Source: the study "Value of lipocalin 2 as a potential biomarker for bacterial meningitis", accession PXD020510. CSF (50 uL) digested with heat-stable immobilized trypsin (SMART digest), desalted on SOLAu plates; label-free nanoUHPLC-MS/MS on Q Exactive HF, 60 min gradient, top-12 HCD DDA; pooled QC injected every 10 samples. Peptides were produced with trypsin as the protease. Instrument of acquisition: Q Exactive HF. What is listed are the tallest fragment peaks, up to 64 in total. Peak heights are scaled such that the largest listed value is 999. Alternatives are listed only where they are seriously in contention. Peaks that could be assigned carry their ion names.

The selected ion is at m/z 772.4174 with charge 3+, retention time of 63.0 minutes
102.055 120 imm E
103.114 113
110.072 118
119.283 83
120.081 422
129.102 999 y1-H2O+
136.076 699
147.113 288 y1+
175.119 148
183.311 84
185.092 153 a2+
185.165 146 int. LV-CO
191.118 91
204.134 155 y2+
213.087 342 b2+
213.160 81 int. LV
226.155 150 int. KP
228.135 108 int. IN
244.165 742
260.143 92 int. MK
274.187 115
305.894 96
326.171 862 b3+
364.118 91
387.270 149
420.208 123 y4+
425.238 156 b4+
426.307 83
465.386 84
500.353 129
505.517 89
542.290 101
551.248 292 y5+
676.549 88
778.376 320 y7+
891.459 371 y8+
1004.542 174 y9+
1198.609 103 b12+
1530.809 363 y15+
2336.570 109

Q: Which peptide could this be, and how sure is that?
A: DPLVTMKPGTGTLIINIMSEGK [high, 99%]